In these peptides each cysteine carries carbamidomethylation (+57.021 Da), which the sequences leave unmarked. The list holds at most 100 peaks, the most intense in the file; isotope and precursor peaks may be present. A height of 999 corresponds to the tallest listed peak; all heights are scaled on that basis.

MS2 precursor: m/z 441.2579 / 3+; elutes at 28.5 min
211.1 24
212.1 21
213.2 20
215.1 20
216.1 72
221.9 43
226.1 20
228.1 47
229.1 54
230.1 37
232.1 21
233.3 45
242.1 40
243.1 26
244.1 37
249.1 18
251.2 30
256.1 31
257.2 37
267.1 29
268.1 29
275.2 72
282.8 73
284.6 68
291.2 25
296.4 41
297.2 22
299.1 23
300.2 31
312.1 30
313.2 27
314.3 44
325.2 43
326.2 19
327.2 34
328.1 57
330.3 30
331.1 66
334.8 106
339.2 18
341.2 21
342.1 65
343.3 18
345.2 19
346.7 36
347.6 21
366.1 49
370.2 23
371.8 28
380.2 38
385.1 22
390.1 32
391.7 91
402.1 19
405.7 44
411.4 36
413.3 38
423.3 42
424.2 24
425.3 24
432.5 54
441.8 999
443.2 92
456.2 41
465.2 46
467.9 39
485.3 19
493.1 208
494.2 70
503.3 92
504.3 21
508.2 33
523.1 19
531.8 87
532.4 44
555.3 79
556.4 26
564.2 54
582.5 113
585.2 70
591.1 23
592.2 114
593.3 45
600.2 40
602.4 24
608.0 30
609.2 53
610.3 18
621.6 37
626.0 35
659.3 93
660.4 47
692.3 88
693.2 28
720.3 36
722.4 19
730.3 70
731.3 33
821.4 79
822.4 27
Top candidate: [Gln->pyro-Glu]-QRGPAVAGVLDKK
Est. probability: 99%
Modifications: cyclisation to pyroglutamate on the N-terminus | Molecular formula: C58H100N18O17 | Error: +0.4 ppm | Bonds covered: 7 of 12 | Protein's organism: Bacillus subtilis | Residues whose order the peaks leave open: Q1-A5
Peak identities: [(275.2, "y(2)"), (390.1, "y(3)"), (503.3, "y(4)"), (602.4, "y(5)"), (659.3, "y(6)"), (330.3, "y(6)^2"), (730.3, "y(7)"), (493.1, "b(5)"), (592.2, "b(6)"), (720.3, "b(8)"), (485.3, "y(4)-18"), (494.2, "b(5) iso1"), (504.3, "y(4) iso1"), (593.3, "b(6) iso1"), (660.4, "y(6) iso1"), (731.3, "y(7) iso1")]

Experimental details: Biological source: Bacillus subtilis subsp. subtilis NCIB 3610 = ATCC 6051 = DSM 10. The sample: strain: NCIB 3610; material: pellicle biofilm cells; time: 28 h. Digestion: trypsin. Fragmentation = HCD. Fragments were measured at unit resolution, so match them within 0.5 m/z.